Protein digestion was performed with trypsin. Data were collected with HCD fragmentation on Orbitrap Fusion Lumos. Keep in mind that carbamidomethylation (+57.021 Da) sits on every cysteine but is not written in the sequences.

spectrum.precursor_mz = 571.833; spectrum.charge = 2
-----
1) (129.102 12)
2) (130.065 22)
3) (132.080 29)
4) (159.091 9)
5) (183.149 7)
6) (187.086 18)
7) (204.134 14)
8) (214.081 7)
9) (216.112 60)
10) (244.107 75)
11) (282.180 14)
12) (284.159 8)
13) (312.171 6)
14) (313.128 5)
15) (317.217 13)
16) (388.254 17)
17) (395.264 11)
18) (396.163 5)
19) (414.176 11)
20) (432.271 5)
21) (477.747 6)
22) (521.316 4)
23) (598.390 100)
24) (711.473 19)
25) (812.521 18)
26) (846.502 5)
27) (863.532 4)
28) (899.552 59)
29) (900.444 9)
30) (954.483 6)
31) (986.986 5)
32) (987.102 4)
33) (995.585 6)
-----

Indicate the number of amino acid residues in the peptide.
A total of 11 residues.

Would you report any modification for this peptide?
No reportable modification.

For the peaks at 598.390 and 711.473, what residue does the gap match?
The difference is 113.083, which corresponds to leucine or isoleucine (L/I), residue mass 113.084.

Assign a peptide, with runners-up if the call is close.
GWSTLPIALGK, secure, 99%

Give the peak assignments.
129.102 [y1-H2O], 159.091 [imm W], 204.134 [y2], 216.112 [a2], 244.107 [b2], 282.180 [int PIA], 313.128 [b3-H2O], 317.217 [y3], 388.254 [y4], 395.264 [int LPIA], 414.176 [b4-H2O], 598.390 [y6], 711.473 [y7], 812.521 [y8], 899.552 [y9]

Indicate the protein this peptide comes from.
Steroid C26-monooxygenase (cyp140, I7G3R5), residues 421 to 431 (not unique: other genes encoding it, 1).

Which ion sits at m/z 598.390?
It is y6 at m/z 598.390: the last 6 residues (PIALGK), charge 1+.